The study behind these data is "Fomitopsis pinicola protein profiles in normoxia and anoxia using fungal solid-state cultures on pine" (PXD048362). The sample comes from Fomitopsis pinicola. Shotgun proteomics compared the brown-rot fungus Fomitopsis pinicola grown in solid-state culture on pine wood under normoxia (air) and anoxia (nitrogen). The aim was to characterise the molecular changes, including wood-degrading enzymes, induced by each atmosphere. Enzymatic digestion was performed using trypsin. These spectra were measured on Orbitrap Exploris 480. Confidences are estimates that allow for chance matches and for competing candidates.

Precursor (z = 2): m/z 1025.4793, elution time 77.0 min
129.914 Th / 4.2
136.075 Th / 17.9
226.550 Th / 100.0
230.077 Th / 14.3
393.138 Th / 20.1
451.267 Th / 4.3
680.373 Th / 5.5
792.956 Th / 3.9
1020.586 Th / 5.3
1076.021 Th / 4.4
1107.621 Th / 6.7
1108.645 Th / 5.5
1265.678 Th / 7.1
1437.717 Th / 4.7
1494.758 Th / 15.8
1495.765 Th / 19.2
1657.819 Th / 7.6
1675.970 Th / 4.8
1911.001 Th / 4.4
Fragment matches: y3 at 451.267, y5 at 680.373, y8 at 1020.586, y9 at 1107.621, y11 at 1265.678, y14 at 1494.758, y15 at 1657.819, b2 at 230.077, b3 at 393.138, Y immonium at 136.075, y14 iso1 at 1495.765
Possible peptides:
#1 NDYYGGDSASLNLTQLYR (high)
Precursor error: +0.0 ppm
Intensity explained: 48%
Backbone bonds with an ion: 8 of 17
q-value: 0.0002